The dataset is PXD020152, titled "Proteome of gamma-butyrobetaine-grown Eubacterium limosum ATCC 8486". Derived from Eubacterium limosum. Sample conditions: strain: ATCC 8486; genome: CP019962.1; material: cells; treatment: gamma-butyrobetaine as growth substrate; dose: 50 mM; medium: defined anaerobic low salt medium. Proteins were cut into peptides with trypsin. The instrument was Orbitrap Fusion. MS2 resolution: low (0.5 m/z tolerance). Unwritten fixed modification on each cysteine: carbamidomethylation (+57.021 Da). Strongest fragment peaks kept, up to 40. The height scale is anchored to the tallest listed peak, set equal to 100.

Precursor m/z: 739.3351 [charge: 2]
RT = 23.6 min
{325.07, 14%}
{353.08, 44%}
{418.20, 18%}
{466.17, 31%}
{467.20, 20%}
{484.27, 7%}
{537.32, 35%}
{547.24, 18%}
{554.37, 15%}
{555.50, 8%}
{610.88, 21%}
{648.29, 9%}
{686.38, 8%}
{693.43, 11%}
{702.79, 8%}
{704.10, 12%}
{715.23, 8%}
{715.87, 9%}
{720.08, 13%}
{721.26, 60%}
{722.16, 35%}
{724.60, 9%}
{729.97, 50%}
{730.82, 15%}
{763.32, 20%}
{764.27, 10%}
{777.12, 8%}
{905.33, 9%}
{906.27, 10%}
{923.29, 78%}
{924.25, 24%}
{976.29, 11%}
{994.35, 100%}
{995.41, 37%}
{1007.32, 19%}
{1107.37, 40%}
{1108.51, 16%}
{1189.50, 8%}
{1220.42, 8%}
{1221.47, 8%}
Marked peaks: 418.20 is y3 +ENR, 547.24 is y4 +E, 648.29 is y5 +T, 763.32 is y6 +D, 923.29 is y7 +C, 994.35 is y8 +A, 1107.37 is y9 +L, 554.37 is y9²⁺, 1220.42 is y10 +I, 610.88 is y10²⁺, 484.27 is b4, 715.23 is b6 +AC, 1189.50 is b10, 905.33 is y7-H2O, 906.27 is y7-NH3, 976.29 is y8-H2O, 353.08 is b3-H2O, 466.17 is b4-H2O, 537.32 is b5-H2O, 729.97 is precursor-H2O²⁺, 764.27 is y6 isotope, 924.25 is y7 isotope, 995.41 is y8 isotope, 1108.51 is y9 isotope
Assignment: EQILACDTEENR
Confidence: secure, 99%
Modifications: only the fixed ones; Molecular formula: C58H96N18O25S; Calculated mass: 1476.6515 Da; Matched intensity: 71%; Bonds covered: 9 of 11